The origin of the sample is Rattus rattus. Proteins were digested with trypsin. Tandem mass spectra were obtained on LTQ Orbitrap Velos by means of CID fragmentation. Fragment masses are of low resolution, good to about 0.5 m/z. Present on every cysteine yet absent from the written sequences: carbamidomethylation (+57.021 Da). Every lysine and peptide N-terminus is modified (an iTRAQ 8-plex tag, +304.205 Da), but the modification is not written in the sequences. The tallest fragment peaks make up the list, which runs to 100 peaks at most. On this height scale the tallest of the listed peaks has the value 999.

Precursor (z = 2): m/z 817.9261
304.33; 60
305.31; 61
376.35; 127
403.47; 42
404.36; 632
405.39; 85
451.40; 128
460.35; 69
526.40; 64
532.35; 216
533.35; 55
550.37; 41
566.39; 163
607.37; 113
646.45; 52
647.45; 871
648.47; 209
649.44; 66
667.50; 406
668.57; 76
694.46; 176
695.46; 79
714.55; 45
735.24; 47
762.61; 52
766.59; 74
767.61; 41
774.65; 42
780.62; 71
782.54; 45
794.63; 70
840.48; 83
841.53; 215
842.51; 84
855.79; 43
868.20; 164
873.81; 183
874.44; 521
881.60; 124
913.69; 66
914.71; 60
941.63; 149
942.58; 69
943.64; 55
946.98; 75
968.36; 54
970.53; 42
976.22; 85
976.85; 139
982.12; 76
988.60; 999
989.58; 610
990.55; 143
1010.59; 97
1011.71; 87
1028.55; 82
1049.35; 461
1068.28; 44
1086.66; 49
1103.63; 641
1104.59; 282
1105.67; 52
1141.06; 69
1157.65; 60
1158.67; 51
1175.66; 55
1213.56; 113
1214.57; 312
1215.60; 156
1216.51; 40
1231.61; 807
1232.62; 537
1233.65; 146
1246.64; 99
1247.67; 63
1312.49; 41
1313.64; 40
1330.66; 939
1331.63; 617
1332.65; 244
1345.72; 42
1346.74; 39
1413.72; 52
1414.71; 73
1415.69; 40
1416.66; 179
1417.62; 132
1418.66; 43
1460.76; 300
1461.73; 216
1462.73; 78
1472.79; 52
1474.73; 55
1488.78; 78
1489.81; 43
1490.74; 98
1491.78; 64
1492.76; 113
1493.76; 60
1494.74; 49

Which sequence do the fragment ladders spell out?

The precursor ion at m/z 817.9261 carries charge 2+, so its neutral mass is 1633.838 Da.

From a start of water plus a proton (19.018), the y ions read from the C-terminal end:
y(n) 460.35: +441.33 = a gap, left open
y(n) 607.37: +147.02 = F
y(n) 694.46: +87.09 = S
y(n) 841.53: +147.07 = F
y(n) 988.60: +147.07 = F
y(n) 1103.63: +115.03 = D
y(n) 1231.61: +127.98 = Q
End of the y ladder to MH+: 403.23 = V with the terminal +304.21

b series from the N-terminal end, starting value H+ (1.007):
b1 404.36: +403.35 = V with the terminal +304.21
b2 532.35: +127.99 = Q
b3 647.45: +115.10 = D
b4 794.63: +147.18 = F
b5 941.63: +147.00 = F
b6 1028.55: +86.92 = S
b7 1175.66: +147.11 = F
b8 1246.64: +70.98 = A
b9 1345.72: +99.08 = V
b10 1460.76: +115.04 = D
(MH+ - H2O) less the final b ion: 156.07 = R

The spectrum is assigned to VQDFFSFAVDR, calculated mass 1633.841 Da.

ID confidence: 99%
Fragment assignments:
460.35: y4+
607.37: y5+
304.33: y5++
694.46: y6+
841.53: y7+
988.60: y8+
1103.63: y9+
1231.61: y10+
404.36: b1+
532.35: b2+
647.45: b3+
794.63: b4+
941.63: b5+
1028.55: b6+
1175.66: b7+
1246.64: b8+
1345.72: b9+
1460.76: b10+
970.53: y8-H2O+
1213.56: y10-H2O+
1010.59: b6-H2O+
1157.65: b7-H2O+
376.35: a1+
766.59: a4+
405.39: b1+ 13C
533.35: b2+ 13C
648.47: b3+ 13C
695.46: y6+ 13C
842.51: y7+ 13C
942.58: b5+ 13C
989.58: y8+ 13C
1104.59: y9+ 13C
1232.62: y10+ 13C
1247.67: b8+ 13C
1346.74: b9+ 13C
1461.73: b10+ 13C